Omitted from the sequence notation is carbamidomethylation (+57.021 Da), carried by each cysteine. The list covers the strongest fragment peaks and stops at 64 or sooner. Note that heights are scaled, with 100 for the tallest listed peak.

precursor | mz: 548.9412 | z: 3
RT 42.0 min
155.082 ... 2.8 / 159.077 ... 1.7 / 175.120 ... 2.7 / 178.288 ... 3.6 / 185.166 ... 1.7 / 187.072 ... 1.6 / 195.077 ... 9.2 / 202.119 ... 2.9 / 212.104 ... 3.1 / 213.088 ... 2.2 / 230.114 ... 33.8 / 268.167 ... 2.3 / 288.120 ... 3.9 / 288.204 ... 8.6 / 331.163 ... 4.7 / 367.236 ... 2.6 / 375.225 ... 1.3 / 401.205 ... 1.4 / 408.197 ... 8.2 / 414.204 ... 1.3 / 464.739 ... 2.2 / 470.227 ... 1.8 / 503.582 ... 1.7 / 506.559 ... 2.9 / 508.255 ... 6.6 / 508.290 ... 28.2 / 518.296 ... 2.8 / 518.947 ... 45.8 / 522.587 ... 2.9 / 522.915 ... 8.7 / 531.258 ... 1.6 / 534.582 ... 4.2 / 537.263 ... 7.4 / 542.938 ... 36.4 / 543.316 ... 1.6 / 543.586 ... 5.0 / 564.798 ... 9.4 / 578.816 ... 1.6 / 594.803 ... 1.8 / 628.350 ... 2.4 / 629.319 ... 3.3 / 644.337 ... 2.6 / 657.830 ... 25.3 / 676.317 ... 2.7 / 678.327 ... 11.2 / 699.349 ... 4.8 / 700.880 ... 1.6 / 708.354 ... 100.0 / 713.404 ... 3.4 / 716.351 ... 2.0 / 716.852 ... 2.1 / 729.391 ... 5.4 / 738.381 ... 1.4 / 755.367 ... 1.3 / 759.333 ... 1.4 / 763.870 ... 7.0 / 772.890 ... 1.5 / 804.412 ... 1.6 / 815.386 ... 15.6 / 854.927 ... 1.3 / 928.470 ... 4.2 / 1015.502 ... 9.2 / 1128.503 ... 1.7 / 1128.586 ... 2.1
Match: TQTGELSIHCTELR (prob. 0.99)
Calculated monoisotopic mass: 1643.7937 Da
Precursor error: +4.9 ppm
Cleavages seen: 11 of 13
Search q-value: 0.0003
Neutral mass: 1643.802 Da
Peak identities: 159.077 -> internal TG, 175.120 -> y1, 187.072 -> internal GE, 202.119 -> a2, 212.104 -> b2-H2O, 213.088 -> b2-NH3, 230.114 -> b2, 288.120 -> internal TGE, 288.204 -> y2, 331.163 -> b3, 401.205 -> internal TGEL, 408.197 -> y6++, 464.739 -> y7++, 508.255 -> y8++, 518.296 -> y4, 542.938 -> precursor-H2O+++, 564.798 -> y9++, 629.319 -> y10++, 657.830 -> y11++, 678.327 -> y5, 699.349 -> y12-H2O++, 708.354 -> y12++, 763.870 -> y13-NH3++, 815.386 -> y6, 928.470 -> y7, 1015.502 -> y8, 1128.586 -> y9

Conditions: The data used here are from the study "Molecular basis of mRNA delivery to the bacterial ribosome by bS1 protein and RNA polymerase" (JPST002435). Sample origin: Escherichia coli. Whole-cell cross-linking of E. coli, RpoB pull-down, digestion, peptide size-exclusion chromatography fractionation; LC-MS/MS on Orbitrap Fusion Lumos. Sample details: fraction: peptide SEC fraction 10. Digestion was done with trypsin. For these measurements the instrument was Orbitrap Fusion Lumos and fragmentation was done by HCD.